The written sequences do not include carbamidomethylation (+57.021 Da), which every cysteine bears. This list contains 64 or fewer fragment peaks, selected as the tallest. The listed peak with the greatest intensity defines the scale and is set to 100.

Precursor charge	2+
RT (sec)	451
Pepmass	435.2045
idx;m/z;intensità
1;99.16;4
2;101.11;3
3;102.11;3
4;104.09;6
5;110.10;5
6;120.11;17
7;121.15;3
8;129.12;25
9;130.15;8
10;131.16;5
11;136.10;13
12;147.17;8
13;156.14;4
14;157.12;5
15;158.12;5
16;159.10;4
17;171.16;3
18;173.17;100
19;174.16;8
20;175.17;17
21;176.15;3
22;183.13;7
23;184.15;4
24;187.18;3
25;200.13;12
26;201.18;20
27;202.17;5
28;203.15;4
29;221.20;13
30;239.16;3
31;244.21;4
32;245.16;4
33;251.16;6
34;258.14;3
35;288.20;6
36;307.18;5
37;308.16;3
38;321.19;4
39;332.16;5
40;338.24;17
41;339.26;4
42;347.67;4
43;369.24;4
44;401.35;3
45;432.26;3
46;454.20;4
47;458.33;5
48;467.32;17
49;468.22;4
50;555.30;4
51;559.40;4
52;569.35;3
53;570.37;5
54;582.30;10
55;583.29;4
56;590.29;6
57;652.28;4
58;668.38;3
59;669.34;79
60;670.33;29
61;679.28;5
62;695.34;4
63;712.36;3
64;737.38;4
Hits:
* SLSDEYR (confidence 0.99)
Modifications: none | Elemental formula: C36H56N10O15 | Calculated monoisotopic mass: 868.3927 Da | Intensity explained: 58% | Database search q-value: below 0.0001 | Organism: Nitrosopumilus maritimus
Peak labels: 173.17 [a2], 669.34 [y5], 670.33 [y5 iso1], 201.18 [b2], 338.24 [y2], 175.17 [y1], 467.32 [y3], 136.10 [immonium Y], 582.30 [y4], 183.13 [b2-H2O], 288.20 [b3], 157.12 [y1-H2O], 321.19 [y2-NH3], 695.34 [b6], 468.22 [y3 iso1], 583.29 [y4 iso1], 652.28 [y5-NH3]

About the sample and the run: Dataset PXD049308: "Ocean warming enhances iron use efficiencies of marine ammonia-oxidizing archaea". Source organism: Nitrosopumilus maritimus SCM1. The protease here was trypsin. Run on Orbitrap Fusion. Expect fragment mass errors of up to 0.5 m/z.